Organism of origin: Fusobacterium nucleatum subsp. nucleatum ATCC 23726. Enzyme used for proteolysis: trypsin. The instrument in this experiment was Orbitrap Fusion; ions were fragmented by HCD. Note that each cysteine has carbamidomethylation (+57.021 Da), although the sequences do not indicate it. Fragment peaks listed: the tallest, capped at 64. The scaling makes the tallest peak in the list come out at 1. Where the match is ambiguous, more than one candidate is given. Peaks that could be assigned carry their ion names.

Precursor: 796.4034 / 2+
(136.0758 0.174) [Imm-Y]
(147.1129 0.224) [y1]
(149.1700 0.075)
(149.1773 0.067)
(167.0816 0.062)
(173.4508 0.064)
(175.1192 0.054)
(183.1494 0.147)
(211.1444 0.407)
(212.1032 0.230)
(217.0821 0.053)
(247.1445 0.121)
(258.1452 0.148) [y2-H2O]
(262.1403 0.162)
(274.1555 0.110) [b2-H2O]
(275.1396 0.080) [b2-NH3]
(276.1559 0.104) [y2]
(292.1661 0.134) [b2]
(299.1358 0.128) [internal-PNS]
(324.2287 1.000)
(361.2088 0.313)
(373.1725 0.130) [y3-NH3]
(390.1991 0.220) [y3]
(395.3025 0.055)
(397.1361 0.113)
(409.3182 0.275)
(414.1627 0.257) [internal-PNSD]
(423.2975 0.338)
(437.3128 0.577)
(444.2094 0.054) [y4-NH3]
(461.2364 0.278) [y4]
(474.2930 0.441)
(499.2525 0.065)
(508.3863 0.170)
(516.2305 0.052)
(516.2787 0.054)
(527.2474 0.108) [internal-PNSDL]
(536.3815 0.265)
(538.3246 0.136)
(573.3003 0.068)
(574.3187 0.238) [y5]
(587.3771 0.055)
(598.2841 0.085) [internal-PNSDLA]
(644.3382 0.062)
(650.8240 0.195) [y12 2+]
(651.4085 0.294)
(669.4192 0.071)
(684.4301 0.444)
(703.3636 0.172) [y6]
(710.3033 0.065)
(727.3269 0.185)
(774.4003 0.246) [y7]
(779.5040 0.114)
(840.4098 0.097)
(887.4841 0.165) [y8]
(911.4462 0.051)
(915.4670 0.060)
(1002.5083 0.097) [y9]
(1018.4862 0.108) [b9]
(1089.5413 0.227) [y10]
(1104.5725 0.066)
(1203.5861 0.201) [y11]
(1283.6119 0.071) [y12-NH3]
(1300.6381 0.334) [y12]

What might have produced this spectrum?
1) KYPNSDLAEIANEK: 99%

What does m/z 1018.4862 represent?
The annotation at m/z 1018.4862 is b9, which stands for the first 9 residues (KYPNSDLAE), charge 1+.